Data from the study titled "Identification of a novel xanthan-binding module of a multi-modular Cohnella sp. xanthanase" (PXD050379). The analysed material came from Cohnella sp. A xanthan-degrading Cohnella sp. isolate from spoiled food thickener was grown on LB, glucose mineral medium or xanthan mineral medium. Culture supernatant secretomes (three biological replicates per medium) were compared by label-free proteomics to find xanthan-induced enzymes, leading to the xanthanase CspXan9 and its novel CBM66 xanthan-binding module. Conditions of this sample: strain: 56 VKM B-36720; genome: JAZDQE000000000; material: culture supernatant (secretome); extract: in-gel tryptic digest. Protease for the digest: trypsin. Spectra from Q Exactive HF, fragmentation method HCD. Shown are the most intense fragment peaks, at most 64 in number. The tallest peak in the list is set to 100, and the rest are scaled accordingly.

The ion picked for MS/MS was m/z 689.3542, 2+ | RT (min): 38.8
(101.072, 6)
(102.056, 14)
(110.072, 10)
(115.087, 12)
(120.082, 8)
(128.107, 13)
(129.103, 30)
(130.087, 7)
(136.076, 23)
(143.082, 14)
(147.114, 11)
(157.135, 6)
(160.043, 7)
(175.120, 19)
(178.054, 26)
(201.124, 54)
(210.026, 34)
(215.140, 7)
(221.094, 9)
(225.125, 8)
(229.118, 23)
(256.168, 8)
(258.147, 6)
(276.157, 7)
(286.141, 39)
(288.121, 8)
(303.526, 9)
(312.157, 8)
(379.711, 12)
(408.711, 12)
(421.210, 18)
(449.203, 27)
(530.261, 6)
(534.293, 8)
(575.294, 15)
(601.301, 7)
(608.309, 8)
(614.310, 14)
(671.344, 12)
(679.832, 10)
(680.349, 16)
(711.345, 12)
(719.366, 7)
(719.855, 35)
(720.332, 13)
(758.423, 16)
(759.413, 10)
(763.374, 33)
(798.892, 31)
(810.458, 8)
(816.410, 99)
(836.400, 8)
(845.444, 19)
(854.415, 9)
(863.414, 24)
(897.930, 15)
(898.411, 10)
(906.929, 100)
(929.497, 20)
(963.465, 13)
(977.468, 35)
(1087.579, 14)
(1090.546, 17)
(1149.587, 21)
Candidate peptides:
1. DIGYLPGEKEEK 99%
Theoretical neutral mass: 1376.6824 Da; Mass error: +8.3 ppm; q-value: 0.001; Observed mass: 1376.694 Da
Peak identities:
ion	m/z
y7	816.410
a2	201.124
b3	286.141
y1-H2O	129.103
b4	449.203
immonium Y	136.076
b2	229.118
y10	1149.587
y8	929.497
a4	421.210
parent-H2O++	680.349
y10++	575.294
immonium E	102.056
y7++	408.711
y1	147.114
y2	276.157
y6	719.366
y1-NH3	130.087
a3	258.147